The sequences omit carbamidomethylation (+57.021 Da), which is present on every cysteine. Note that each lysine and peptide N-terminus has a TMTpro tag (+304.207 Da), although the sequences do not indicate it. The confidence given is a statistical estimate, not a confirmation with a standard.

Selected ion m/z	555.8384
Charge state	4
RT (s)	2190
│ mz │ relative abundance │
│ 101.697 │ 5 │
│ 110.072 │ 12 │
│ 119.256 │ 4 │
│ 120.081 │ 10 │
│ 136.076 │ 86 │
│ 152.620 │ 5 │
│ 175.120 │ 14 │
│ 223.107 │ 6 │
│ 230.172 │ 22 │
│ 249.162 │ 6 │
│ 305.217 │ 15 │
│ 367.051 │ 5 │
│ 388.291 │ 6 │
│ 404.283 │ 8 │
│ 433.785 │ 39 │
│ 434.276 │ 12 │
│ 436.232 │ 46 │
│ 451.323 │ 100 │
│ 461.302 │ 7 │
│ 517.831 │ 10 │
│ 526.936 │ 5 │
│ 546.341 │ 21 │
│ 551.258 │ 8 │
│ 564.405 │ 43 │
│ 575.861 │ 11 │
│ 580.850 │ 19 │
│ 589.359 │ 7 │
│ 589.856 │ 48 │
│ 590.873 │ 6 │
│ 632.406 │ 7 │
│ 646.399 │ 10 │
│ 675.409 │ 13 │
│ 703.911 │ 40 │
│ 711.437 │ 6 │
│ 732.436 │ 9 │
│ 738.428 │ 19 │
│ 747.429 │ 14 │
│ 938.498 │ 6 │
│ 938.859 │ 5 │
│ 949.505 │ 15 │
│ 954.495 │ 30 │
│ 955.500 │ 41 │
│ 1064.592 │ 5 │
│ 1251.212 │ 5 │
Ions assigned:
y1 +K: 451.323
y2 +L: 564.405
b2^2 +EK: 433.785
b4^2 +PA: 517.831
b5^2 +G: 546.341
b6^2 +S: 589.856
b7^2 +I: 646.399
b8^2 +D: 703.911
b9^2 +S: 747.429
b6-H2O^2: 580.850
b9-H2O^2: 738.428
imm(Y): 136.076
tag ion: 305.217
Suggested sequence: EKPAGSIDSYLK [90%]
Modified residues: only the fixed ones | Formula: C82[13C]21H169N17[15N]6O29 | Backbone bonds with an ion: 9 of 11 | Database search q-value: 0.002

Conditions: Taxon: Mus musculus. Recorded for this sample: material: medial prefrontal cortex. Cleaved with trypsin. MS instrument: Orbitrap Fusion Lumos.